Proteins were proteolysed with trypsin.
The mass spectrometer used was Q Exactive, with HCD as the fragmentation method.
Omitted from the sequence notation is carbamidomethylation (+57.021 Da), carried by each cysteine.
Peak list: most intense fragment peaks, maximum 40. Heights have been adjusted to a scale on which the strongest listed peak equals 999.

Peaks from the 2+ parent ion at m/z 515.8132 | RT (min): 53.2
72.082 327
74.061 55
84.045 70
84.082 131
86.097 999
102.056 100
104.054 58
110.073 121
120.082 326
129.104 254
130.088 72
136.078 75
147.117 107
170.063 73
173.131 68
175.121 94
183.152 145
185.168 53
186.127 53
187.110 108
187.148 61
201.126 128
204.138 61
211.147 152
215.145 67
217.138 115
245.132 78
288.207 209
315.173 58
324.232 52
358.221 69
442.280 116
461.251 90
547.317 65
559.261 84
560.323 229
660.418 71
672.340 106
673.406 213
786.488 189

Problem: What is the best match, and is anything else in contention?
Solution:
* PFLLVASQR, 0.85

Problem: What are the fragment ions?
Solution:
  72.082 V immonium
  84.045 Q-NH3 immonium
  86.097 L/I immonium
  120.082 F immonium
  175.121 y1
  217.138 a2
  245.132 b2
  358.221 b3
  461.251 y4
  560.323 y5
  673.406 y6
  786.488 y7